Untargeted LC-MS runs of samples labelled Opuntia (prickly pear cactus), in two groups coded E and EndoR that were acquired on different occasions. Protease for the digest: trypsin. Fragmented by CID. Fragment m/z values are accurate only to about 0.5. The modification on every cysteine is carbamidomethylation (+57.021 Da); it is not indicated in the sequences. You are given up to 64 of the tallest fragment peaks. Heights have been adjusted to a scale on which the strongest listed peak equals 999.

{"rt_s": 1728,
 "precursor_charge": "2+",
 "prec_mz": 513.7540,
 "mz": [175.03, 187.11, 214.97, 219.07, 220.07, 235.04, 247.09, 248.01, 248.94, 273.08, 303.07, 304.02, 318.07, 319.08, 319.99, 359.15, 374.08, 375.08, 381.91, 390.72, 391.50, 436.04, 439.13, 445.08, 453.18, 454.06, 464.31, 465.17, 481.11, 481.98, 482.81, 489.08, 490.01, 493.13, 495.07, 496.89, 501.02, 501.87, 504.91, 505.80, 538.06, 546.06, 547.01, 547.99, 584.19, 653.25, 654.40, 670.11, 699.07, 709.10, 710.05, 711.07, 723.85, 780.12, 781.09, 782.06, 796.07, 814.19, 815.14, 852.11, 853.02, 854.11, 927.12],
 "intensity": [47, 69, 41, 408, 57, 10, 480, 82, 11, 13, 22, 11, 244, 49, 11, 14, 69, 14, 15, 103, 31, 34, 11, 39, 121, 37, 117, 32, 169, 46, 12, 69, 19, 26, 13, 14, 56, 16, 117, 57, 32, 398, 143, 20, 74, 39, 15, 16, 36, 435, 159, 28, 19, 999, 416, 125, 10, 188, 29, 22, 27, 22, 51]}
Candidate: VFAYGDAQR
Reliability: confident
Monoisotopic mass: 1025.4930 Da
Precursor error: +0.4 ppm
Bonds covered: 8 of 8
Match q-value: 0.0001
Neutral mass: 1025.493 Da
Residues the ladder does not order: none
Ion assignments: y1 175.03, a2 219.07, b2 247.09, y2 303.07, b3 318.07, y3 374.08, y3 iso1 375.08, y7^2 390.72, a4 453.18, y8^2 464.31, b4 481.11, b4 iso1 481.98, y4 489.08, y4 iso1 490.01, p-H2O^2 504.91, b5 538.06, y5 546.06, y5 iso1 547.01, b6 653.25, b6 iso1 654.40, y6 709.10, y6 iso1 710.05, y7 780.12, y7 iso1 781.09, b8 852.11